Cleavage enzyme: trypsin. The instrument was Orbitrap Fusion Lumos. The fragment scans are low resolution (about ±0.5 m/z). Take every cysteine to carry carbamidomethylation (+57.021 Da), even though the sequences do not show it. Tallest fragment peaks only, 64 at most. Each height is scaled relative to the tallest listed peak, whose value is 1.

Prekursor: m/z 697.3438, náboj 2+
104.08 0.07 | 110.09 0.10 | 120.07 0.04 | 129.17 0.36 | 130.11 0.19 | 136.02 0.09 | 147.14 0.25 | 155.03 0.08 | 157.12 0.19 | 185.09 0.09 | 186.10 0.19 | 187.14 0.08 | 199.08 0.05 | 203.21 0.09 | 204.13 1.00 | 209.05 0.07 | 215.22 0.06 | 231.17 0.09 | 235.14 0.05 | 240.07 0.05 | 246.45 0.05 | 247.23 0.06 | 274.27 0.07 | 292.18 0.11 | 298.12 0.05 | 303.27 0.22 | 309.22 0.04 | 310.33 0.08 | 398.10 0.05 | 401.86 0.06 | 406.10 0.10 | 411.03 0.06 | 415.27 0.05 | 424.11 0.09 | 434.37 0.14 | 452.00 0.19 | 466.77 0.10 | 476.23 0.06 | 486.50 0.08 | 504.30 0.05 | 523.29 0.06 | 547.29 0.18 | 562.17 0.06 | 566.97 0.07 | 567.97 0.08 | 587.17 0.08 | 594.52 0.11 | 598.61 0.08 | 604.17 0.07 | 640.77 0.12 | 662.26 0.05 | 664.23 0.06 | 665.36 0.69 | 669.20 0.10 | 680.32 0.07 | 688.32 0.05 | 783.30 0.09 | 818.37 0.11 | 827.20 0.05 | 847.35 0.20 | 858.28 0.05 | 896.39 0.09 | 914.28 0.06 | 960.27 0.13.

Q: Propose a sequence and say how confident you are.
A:
* LAEM[+15.9949]DRDLMVGK [0.99]

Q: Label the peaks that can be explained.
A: 104.08 -> immonium M | 129.17 -> y1-H2O | 147.14 -> y1 | 157.12 -> a2 | 185.09 -> b2 | 186.10 -> y2-H2O | 204.13 -> y2 | 303.27 -> y3 | 434.37 -> y4 | 547.29 -> y5 | 640.77 -> y11++ | 662.26 -> y6 | 688.32 -> precursor-H2O++ | 818.37 -> y7 | 847.35 -> b7 | 960.27 -> b8

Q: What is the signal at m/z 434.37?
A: What appears at m/z 434.37 is y4, namely the last 4 residues (MVGK), charge 1+.